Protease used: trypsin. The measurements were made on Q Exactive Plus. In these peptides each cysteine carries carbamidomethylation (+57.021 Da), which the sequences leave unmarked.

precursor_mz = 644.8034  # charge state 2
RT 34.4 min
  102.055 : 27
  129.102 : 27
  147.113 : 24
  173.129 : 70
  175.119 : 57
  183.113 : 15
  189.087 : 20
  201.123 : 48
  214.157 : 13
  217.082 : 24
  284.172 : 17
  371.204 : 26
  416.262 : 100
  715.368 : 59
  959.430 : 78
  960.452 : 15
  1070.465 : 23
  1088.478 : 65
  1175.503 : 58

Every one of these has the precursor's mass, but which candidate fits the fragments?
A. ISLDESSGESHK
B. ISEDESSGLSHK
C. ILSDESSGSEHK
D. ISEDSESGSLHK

ISEDESSGLSHK (B). b and y ions that find a matching peak: 6 for A, 8 for B, 3 for C and 6 for D.

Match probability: 99%
Matched peaks: 147.113 [y1] | 284.172 [y2] | 371.204 [y3] | 715.368 [y7] | 959.430 [y9] | 1088.478 [y10] | 1175.503 [y11] | 201.123 [b2] | 129.102 [y1-18] | 1070.465 [y10-18] | 183.113 [b2-18] | 173.129 [a2] | 189.087 [internal SE-28] | 217.082 [internal SE] | 102.055 [immonium E]